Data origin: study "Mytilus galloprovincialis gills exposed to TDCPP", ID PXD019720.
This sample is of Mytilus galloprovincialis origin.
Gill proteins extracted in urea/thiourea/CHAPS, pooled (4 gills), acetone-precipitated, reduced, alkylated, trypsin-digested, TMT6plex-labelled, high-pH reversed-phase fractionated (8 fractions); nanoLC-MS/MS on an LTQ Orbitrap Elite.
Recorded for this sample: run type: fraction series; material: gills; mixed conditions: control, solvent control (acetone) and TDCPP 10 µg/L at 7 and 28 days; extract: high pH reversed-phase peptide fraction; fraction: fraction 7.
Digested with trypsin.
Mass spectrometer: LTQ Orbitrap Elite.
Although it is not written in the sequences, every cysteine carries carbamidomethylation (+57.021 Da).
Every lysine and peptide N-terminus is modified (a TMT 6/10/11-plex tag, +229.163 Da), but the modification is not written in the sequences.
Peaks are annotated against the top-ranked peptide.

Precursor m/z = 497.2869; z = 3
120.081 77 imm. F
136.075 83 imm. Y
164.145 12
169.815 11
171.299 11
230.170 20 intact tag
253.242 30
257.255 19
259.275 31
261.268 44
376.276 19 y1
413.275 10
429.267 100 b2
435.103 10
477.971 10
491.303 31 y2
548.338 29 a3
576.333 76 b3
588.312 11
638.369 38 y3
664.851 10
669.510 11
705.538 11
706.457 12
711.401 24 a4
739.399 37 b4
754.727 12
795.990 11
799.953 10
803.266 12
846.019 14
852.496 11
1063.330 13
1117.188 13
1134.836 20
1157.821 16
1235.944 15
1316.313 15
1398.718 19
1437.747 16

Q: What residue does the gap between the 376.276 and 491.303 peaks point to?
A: Peak-to-peak difference 115.027; matches aspartate (D), residue mass 115.027.

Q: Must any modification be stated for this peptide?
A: No modification to report.

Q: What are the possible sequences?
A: AQFYIFDK
Estimated confidence: 0.99

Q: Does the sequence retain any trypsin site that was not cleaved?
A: No missed cleavages.

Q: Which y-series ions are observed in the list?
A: y1, y2 and y3.

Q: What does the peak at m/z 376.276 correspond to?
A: That peak, m/z 376.276, is y1: the last residue (K), charge 1+.

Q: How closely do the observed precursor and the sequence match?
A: Theoretical m/z 497.2867; mass error +0.4 ppm.